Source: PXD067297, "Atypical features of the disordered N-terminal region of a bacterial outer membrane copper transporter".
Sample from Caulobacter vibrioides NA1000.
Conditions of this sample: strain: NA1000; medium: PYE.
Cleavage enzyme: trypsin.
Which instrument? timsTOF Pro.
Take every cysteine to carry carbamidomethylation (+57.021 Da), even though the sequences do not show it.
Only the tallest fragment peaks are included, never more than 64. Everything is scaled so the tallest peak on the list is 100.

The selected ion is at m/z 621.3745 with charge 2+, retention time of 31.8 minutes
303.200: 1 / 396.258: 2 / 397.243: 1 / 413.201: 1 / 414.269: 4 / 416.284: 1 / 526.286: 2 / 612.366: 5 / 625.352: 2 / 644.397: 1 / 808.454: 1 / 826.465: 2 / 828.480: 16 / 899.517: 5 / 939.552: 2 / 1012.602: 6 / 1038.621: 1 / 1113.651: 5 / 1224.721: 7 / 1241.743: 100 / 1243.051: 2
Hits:
1. KTLAPSLDLVGK | 99%
Mods: none; Monoisotopic mass: 1240.7391 Da; Precursor error: -3.7 ppm; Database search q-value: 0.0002; Protein's organism: Caulobacter vibrioides; Neutral mass: 1240.734 Da
Ion assignments: 303.200: y3; 396.258: b4-H2O; 397.243: b4-NH3; 413.201: internal PSLD; 414.269: b4; 416.284: y4; 526.286: internal PSLDL; 612.366: prec-H2O++; 625.352: internal PSLDLV; 644.397: y6; 808.454: b8-H2O; 826.465: b8; 828.480: y8; 899.517: y9; 939.552: b9; 1012.602: y10; 1038.621: b10; 1113.651: y11; 1241.743: prec